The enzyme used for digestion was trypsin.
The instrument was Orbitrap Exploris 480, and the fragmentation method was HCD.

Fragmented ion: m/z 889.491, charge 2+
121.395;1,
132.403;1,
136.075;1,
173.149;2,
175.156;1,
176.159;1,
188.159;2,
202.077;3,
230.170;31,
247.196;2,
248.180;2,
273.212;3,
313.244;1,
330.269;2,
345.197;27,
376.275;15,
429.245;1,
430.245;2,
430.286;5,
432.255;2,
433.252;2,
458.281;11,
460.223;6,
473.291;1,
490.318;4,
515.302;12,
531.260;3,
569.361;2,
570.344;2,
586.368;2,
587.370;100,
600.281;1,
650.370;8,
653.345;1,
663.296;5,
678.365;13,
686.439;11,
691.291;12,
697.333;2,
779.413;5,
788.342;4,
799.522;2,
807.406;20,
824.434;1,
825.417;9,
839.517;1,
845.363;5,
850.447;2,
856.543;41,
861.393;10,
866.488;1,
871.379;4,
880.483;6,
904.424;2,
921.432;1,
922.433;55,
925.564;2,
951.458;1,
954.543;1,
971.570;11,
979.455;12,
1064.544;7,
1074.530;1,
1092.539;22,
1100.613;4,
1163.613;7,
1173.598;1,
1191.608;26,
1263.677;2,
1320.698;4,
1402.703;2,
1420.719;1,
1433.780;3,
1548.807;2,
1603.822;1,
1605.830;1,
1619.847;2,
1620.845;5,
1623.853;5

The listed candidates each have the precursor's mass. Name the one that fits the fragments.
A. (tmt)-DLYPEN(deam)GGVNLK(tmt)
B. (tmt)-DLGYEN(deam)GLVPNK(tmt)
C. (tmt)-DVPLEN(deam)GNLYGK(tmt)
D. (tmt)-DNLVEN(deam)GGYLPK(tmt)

The answer is B.

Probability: 99%
Identified fragments:
136.08,Y immonium
230.17,cleaved tag
345.20,b1+
376.28,y1+
430.29,a2+
458.28,b2+
473.29,y2-NH3+
490.32,y2+
515.30,b3+
569.36,y3-H2O+
570.34,y3-NH3+
587.37,y3+
650.37,a4+
678.37,b4+
686.44,y4+
779.41,a5+
799.52,y5+
807.41,b5+
839.52,y6-NH3+
856.54,y6+
880.48,precursor-H2O++
904.42,b6-H2O+
922.43,b6+
951.46,a7+
954.54,y7-NH3+
971.57,y7+
979.46,b7+
1064.54,a8+
1074.53,b8-H2O+
1092.54,b8+
1100.61,y8+
1163.61,a9+
1173.60,b9-H2O+
1191.61,b9+
1263.68,y9+
1320.70,y10+
1402.70,b11+
1433.78,y11+